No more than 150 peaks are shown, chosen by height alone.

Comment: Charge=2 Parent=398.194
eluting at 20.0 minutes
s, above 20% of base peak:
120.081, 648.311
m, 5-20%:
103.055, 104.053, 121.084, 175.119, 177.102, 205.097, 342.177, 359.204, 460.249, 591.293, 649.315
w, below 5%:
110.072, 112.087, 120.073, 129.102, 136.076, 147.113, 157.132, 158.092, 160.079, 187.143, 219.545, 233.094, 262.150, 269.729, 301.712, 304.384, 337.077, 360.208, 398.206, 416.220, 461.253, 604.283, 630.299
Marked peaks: 175.119 is y1 +R; 262.150 is y2 +S; 359.204 is y3 +P; 460.249 is y4 +T; 591.293 is y5 +M; 648.311 is y6 +G; 205.097 is b2 +FG; 158.092 is y1-NH3; 342.177 is y3-NH3; 630.299 is y6-H2O; 177.102 is a2; 233.094 is MT internal; 104.053 is Imm-M; 112.087 is Imm-R-NH3; 120.081 is Imm-F; 121.084 is Imm-F isotope; 360.208 is y3 isotope; 461.253 is y4 isotope; 649.315 is y6 isotope
Proposed sequence: FGMTPSR (99%)
PTMs: none
Elemental formula: C34H54N10O10S
Theoretical neutral mass: 794.3745 Da
Backbone bonds with an ion: 6 of 6
Observed mass: 794.373 Da
Residues whose order the peaks leave open: none

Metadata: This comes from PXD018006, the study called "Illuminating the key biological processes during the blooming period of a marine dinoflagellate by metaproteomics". Sample origin: Prorocentrum donghaiense. Recorded for this sample: material: cells (field phytoplankton); setting: coastal sea, dinoflagellate bloom area; extract: tryptic peptides, high-pH reversed-phase fraction. Cleavage enzyme: trypsin. These are HCD spectra acquired on Q Exactive HF.